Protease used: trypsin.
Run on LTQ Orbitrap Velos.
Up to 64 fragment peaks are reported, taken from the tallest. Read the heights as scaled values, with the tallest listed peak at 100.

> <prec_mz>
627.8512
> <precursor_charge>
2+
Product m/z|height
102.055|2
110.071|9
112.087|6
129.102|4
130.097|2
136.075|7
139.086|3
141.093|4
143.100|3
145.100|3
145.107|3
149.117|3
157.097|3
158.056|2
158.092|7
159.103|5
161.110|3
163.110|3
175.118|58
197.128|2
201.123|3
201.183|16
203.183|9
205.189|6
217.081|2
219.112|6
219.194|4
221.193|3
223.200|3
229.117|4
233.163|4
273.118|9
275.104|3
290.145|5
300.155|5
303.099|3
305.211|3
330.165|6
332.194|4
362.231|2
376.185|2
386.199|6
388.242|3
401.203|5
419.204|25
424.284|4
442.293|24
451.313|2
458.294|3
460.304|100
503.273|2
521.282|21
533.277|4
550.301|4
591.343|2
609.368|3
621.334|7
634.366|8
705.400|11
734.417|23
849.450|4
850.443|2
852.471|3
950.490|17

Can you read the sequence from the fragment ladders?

For the precursor at m/z 627.8512 in charge state 2+, the neutral mass is 1253.688 Da.

y ladder, starting at 19.018 for water plus a proton, read from the C-terminus:
y1 175.118: +156.100 = R
y2 290.145: +115.027 = tentatively D
y4 550.301: +260.156 = possibly F + L/I
y5 621.334: +71.033 = A
y6 734.417: +113.083 = L/I
y7 849.450: +115.033 = D
Mass difference, last y ion to MH+: 405.25 = T with the terminal +304.21

Here is the b series, read from the N-terminus and starting from a proton (1.007):
b2 521.282: +520.275 = possibly D + T, or E + S, after taking off the terminal +304.21
b3 634.366: +113.084 = L/I
b4 705.400: +71.034 = A
b5 852.471: +147.071 = F
MH+ - H2O - last b ion: 384.21 = a gap, not read here

Across the two ladders, b 852.471 to the complement of y 290.145: 113.09 = L/I

That gives [iTRAQ8plex]-TDLAFL[115.027 Da]R; these steps do not settle the rest. Any L could be I.

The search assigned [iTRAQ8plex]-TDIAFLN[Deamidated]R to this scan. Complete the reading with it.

115.027: N[Deamidated], 115.027 by calculation
Calculated mass 1253.692 Da; observed 1253.688 Da.

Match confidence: almost certain
Ion assignments:
- Imm-R-NH3, 112.087
- y1-NH3, 158.092
- y1, 175.118
- y2-NH3, 273.118
- y2, 290.145
- internal-DIA, 300.155
- cleaved tag, 305.211
- internal-IAF, 332.194
- internal-FLN[Deamidated], 376.185
- y3-NH3, 386.199
- b2-H2O, 503.273
- b2, 521.282
- y4-NH3, 533.277
- y4, 550.301
- y5, 621.334
- b3, 634.366
- b4, 705.400
- y6, 734.417
- y7, 849.450
- b5, 852.471